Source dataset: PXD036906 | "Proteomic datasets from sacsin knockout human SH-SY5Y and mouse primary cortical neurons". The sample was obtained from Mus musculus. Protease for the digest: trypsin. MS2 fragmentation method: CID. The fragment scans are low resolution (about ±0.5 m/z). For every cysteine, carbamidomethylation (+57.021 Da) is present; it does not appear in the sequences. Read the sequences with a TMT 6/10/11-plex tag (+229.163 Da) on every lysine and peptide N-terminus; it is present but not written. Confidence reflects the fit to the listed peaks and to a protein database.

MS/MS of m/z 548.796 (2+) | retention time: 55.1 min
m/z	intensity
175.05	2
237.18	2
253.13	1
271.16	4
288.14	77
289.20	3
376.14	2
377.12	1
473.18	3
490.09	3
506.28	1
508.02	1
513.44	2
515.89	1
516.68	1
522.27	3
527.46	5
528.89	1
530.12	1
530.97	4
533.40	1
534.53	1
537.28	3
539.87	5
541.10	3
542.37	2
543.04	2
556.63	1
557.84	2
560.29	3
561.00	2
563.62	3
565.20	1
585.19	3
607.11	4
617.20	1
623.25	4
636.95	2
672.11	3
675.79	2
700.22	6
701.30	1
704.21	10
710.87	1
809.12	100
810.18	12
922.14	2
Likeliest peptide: FTESDLR (likely)
Ion assignments:
ion	m/z
y1	175.05
y2-NH3	271.16
y2	288.14
y4-NH3	473.18
y4	490.09
p-H2O 2+	539.87
b3	607.11
b5	809.12
b5 isotope	810.18
b6	922.14